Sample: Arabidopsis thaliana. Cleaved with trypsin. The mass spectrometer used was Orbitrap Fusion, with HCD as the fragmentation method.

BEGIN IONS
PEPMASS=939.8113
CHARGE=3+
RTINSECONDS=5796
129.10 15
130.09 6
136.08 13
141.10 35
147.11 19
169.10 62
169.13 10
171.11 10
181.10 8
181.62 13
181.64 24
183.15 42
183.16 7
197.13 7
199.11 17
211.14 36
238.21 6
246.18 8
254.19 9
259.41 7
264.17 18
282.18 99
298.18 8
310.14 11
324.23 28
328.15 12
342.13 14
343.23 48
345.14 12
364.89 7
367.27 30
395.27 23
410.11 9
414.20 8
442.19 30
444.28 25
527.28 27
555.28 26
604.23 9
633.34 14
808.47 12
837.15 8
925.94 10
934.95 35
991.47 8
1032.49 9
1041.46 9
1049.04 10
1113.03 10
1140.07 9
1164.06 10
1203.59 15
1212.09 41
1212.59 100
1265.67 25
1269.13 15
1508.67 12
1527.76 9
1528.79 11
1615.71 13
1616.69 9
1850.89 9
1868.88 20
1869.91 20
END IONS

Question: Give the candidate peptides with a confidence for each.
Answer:
- APILPTENLPEDFDWRDHGAVTPVK - 99%

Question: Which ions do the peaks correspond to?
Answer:
y1-H2O 129.10
y1-NH3 130.09
a2 141.10
y1 147.11
b2 169.10
int(PV-CO) 169.13
int(AV) 171.11
int(PT-H2O) 181.10
int(PI-CO) 183.15
int(PV) 197.13
int(PT) 199.11
int(PI) 211.14
y2 246.18
a3 254.19
b3-H2O 264.17
b3 282.18
int(VTP) 298.18
int(PTE-H2O) 310.14
int(PIL) 324.23
int(PTE) 328.15
int(PED) 342.13
y3 343.23
int(TEN) 345.14
a4 367.27
b4 395.27
int(PTEN) 442.19
y4 444.28
int(PTENL) 555.28
y11²⁺ 633.34
y8 808.47
y16-H2O²⁺ 925.94
y16²⁺ 934.95
y19²⁺ 1113.03
y21-NH3²⁺ 1203.59
y21²⁺ 1212.09
y21²⁺ iso1 1212.59
y11 1265.67
y13 1527.76
y16-H2O 1850.89
y16 1868.88

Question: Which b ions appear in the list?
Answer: b2, b3 and b4.